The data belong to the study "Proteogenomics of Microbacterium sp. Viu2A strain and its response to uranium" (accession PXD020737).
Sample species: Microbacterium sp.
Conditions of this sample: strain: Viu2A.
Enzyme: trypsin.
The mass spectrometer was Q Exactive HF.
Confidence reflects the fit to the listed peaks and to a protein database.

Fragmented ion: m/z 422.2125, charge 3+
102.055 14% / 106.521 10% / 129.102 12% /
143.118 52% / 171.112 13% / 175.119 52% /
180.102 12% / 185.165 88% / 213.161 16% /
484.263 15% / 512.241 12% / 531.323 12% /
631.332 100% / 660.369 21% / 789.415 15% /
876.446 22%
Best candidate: AGLM[+15.9949]SEEDLKR (very high)
Error: +2.2 ppm
Intensity explained: 32%
Bonds covered: 6 of 10
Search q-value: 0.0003
Residues whose order the peaks leave open: A1-L3, D8-K10
Marked peaks: 175.12 (y1), 876.45 (y7), 660.37 (y5), 789.42 (y6), 102.06 (imm(E)), 531.32 (y4), 512.24 (y8++)